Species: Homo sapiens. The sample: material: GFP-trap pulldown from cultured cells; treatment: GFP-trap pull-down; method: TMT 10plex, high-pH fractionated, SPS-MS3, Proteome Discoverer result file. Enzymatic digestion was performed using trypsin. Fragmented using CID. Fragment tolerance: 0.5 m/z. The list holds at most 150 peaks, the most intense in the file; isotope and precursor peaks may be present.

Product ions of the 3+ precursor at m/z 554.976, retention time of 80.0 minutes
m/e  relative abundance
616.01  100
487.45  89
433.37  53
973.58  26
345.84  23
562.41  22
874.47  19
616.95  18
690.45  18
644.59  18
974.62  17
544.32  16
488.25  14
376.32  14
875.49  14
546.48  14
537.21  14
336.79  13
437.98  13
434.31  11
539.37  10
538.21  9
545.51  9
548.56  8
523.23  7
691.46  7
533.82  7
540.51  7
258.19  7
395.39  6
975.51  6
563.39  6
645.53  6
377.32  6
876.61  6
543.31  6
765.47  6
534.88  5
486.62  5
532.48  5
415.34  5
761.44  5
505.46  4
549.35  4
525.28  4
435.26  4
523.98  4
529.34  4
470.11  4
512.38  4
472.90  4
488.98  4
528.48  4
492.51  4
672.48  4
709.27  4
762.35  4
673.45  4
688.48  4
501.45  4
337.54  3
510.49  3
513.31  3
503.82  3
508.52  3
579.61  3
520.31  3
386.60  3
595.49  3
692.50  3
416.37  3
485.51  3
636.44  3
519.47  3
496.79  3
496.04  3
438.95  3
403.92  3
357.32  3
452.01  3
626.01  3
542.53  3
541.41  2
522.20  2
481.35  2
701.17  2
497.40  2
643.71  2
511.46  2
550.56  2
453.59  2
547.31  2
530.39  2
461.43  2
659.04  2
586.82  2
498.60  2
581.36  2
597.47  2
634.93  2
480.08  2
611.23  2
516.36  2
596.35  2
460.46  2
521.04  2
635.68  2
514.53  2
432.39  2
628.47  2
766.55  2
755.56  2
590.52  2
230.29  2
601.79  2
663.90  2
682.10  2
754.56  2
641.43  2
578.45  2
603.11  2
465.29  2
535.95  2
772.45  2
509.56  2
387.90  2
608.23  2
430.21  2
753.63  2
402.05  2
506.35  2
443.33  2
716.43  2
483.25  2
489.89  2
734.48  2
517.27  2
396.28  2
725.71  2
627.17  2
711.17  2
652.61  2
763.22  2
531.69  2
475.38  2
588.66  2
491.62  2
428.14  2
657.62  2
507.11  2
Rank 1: (tmt)-MAEAELVQEGK(tmt), 0.99
Theoretical neutral mass: 1661.9064 Da
Bonds covered: 6 of 10
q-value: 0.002
Species: Homo sapiens
Residues whose order the peaks leave open: M1-E5
Identified fragments: 345.84 = y4++, 376.32 = y1, 433.37 = y2, 434.31 = y2 isotope, 437.98 = b6++, 487.45 = b7++, 544.32 = y3-H2O or b3-NH3, 562.41 = y3, 563.39 = y3 isotope, 616.01 = b9++, 644.59 = b10++, 690.45 = y4, 691.46 = y4 isotope, 761.44 = b5, 874.47 = b6, 875.49 = b6 isotope, 973.58 = b7, 974.62 = b7 isotope